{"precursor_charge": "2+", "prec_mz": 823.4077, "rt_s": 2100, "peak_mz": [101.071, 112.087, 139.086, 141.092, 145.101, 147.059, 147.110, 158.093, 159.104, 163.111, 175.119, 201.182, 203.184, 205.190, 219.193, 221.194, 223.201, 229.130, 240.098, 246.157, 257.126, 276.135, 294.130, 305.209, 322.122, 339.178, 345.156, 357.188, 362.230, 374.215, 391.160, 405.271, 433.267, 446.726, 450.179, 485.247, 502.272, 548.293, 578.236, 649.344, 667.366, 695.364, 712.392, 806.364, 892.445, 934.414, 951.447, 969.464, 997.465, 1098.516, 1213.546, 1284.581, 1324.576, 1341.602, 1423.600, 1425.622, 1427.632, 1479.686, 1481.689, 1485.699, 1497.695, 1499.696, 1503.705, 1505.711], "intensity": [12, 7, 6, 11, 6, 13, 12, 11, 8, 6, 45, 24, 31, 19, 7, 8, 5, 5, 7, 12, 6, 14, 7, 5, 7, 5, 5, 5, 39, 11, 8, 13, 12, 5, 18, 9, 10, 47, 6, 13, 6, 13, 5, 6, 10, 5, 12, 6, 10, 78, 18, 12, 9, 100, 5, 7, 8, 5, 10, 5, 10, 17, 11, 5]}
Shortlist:
* (+304.21)-GADFQC(+71.04)FQQAR | 0.75
* other | 0.25
Fragment annotation: Q immonium 101.071, R-NH3 immonium 112.087, y1-NH3 158.093, y1 175.119, y2-NH3 229.130, y2 246.157, internal-QQ 257.126, internal-FQ 276.135, internal-C(+71.04)F 322.122, y3-NH3 357.188, b1 362.230, y3 374.215, internal-DFQ 391.160, a2 405.271, b2 433.267, internal-FQC(+71.04) 450.179, y4-NH3 485.247, y4 502.272, b3 548.293, internal-QC(+71.04)FQ 578.236, y5 649.344, b4 695.364, y6-NH3 806.364, y7-NH3 934.414, y7 951.447, b6 997.465, y8 1098.516, y9 1213.546, y10 1284.581

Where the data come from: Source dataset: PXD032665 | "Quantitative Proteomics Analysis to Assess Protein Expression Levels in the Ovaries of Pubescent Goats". Biological source: Capra hircus. The protease used was trypsin. The instrument was Q Exactive HF.